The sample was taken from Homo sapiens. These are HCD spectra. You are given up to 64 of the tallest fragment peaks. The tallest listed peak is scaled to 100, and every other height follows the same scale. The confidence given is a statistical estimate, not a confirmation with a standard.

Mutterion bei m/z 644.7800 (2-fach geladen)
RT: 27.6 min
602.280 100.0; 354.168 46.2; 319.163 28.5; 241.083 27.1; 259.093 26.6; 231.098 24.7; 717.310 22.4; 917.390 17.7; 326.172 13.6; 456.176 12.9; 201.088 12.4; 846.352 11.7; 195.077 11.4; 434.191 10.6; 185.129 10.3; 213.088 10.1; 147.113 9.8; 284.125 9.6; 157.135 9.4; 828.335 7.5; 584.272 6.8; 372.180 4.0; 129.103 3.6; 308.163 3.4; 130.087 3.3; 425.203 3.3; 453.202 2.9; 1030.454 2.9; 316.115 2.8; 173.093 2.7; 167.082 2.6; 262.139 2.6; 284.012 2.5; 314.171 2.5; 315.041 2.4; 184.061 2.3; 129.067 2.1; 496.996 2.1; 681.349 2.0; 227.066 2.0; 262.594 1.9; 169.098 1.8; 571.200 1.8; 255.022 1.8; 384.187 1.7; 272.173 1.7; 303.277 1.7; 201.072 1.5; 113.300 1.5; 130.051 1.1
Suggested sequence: EELAEDPADGDK
Reliability: 99%
Chemical formula: C52H81N13O25
Protein: Dynein axonemal assembly factor 8 (DNAAF8, Q8IYS4)
Measured neutral mass: 1287.545 Da
What each peak is:
  147.113 y1 +K
  262.139 y2 +D
  319.163 y3 +G
  434.191 y4 +D
  602.280 y6 +PA
  717.310 y7 +D
  846.352 y8 +E
  917.390 y9 +A
  259.093 b2 +EE
  372.180 b3 +L
  129.103 y1-18
  130.087 y1-17
  584.272 y6-18
  828.335 y8-18
  241.083 b2-18
  354.168 b3-18
  425.203 b4-18
  231.098 a2
  157.135 int(LA-28)
  169.098 int(PA)
  173.093 int(AE-28)
  185.129 int(LA)
  201.088 int(AE)
  213.088 int(DP)
  284.125 int(DPA)
  314.171 int(ELA)
  316.115 int(AED)
  456.176 int(PADGD)